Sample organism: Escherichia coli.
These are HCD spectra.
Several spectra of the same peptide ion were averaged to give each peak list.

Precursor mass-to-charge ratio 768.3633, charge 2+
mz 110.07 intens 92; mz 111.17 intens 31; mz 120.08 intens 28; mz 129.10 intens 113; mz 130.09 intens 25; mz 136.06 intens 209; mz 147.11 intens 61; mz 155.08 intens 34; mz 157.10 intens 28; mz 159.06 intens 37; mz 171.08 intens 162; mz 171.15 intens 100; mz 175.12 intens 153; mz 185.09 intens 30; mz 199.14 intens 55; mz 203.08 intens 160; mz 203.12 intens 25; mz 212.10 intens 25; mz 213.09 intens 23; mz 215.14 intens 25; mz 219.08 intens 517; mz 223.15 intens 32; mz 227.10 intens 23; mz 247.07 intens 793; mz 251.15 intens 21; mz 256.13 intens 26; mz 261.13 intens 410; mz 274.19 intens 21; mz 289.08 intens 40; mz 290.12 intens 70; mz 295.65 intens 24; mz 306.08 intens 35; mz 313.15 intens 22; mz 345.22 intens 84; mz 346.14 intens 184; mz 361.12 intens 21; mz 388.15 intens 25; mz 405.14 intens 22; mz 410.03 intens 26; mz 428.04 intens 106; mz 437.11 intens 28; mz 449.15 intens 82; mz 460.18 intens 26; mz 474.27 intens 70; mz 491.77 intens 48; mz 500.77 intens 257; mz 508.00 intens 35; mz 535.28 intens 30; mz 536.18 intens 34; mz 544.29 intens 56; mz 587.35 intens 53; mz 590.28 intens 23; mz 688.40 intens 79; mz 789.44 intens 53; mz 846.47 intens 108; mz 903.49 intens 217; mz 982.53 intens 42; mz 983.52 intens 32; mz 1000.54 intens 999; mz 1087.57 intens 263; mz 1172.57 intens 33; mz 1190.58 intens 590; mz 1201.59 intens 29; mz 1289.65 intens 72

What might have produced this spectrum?
1) DMVCSPGGTTIEAVR | 99%

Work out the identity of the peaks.
internal PG 155.08, internal SP-CO 157.10, y1 175.12, internal SP 185.09, internal VC 203.08, internal PGG 212.10, internal TI 215.14, a2 219.08, b2 247.07, y2 274.19, internal VCS 290.12, internal PGGT 313.15, y3 345.22, b3 346.14, b4 449.15, y4 474.27, y10-H2O++ 491.77, y10++ 500.77, y11-H2O++ 535.28, b5 536.18, y11++ 544.29, y5 587.35, y6 688.40, y7 789.44, y8 846.47, y9 903.49, y10-H2O 982.53, y10-NH3 983.52, y10 1000.54, y11 1087.57, y12-H2O 1172.57, y12 1190.58, y13 1289.65

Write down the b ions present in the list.
b2, b3, b4 and b5.

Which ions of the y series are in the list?
y1, y2, y3, y4, y5, y6, y7, y8, y9, y10, y11, y12 and y13.

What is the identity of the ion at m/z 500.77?
The identity of the m/z 500.77 peak is y10++: the last 10 residues (PGGTTIEAVR), charge 2+.

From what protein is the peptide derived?
Pyrroline-5-carboxylate reductase (proC, P0A9L8), residues 227 to 241.